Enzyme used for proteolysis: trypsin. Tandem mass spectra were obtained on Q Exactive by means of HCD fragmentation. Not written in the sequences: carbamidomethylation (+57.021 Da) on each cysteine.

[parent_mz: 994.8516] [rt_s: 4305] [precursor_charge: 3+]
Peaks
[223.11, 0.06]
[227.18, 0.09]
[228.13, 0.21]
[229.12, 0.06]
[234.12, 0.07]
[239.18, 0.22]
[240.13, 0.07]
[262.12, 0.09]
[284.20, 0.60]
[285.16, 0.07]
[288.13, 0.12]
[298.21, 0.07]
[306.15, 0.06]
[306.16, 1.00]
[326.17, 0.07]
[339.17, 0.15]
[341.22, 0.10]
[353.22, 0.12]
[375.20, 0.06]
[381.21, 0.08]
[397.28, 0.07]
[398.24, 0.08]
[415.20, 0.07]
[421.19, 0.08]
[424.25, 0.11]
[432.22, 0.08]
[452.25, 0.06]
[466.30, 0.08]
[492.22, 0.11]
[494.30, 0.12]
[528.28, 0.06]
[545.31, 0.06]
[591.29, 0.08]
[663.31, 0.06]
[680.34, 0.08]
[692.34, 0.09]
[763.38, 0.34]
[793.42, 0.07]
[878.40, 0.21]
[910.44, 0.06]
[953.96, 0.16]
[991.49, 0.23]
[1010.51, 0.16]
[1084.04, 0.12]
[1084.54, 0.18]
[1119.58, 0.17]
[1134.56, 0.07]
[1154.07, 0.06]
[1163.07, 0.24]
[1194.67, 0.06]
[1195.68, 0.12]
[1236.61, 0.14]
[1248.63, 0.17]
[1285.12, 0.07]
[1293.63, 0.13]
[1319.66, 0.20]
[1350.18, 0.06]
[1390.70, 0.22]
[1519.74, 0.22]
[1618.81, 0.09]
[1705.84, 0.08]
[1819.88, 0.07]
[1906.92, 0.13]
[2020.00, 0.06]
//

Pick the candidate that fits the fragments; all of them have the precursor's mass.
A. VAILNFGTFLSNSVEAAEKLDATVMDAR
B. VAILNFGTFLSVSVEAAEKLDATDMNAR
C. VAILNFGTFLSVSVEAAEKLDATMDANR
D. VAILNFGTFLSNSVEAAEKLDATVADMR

D, namely VAILNFGTFLSNSVEAAEKLDATVADMR. A count of matched b and y ions gives 27 for A, 14 for B, 14 for C and 29 for D.

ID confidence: 99%
Peak annotations:
| m/z | ion |
|---|---|
| 227.18 | internal IL |
| 228.13 | internal LN |
| 229.12 | internal VE |
| 234.12 | internal NF-CO |
| 262.12 | internal NF |
| 284.20 | b3 |
| 288.13 | internal FGT-H2O |
| 298.21 | internal AIL |
| 306.15 | internal FGT |
| 306.16 | y2 |
| 341.22 | internal ILN |
| 375.20 | internal LNF |
| 397.28 | b4 |
| 421.19 | y3 |
| 432.22 | internal LNFG |
| 492.22 | y4 |
| 494.30 | b5-NH3 |
| 591.29 | y5 |
| 692.34 | y6 |
| 763.38 | y7 |
| 878.40 | y8 |
| 910.44 | y17 2+ |
| 953.96 | y18 2+ |
| 991.49 | y9 |
| 1010.51 | y19 2+ |
| 1084.04 | y20 2+ |
| 1084.54 | y20 2+ iso1 |
| 1119.58 | y10 |
| 1134.56 | y21 2+ |
| 1154.07 | y22-H2O 2+ |
| 1163.07 | y22 2+ |
| 1236.61 | y23 2+ |
| 1248.63 | y11 |
| 1285.12 | y24-NH3 2+ |
| 1293.63 | y24 2+ |
| 1319.66 | y12 |
| 1350.18 | y25 2+ |
| 1390.70 | y13 |
| 1519.74 | y14 |
| 1618.81 | y15 |
| 1705.84 | y16 |
| 1819.88 | y17 |
| 1906.92 | y18 |
| 2020.00 | y19 |